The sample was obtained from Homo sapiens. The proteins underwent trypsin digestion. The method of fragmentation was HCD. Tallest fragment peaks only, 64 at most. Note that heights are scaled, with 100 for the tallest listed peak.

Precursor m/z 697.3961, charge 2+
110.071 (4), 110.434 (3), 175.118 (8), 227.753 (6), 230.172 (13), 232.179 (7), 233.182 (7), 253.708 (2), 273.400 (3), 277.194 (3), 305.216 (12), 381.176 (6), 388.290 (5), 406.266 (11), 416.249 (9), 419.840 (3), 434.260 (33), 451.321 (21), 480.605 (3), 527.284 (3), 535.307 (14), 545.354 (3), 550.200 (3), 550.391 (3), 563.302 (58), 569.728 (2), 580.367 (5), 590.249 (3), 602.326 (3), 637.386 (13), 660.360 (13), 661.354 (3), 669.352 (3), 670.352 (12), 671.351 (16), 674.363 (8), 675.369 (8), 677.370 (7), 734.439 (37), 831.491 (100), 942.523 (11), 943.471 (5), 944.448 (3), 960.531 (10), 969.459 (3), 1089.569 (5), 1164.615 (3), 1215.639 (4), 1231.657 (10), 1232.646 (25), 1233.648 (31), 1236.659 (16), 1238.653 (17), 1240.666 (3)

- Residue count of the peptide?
  Number of residues: 7.

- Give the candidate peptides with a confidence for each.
  [+304.2071]-EEPPGEK[+304.2071]
Match confidence: 0.99
Next best: none

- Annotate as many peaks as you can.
  305.216: cleaved tag, 381.176: int(EPPG), 406.266: a1, 416.249: y5²⁺, 434.260: b1, 451.321: y1, 535.307: a2, 563.302: b2, 580.367: y2, 637.386: y3, 660.360: b3, 734.439: y4, 831.491: y5, 942.523: y6-H2O, 943.471: b6, 960.531: y6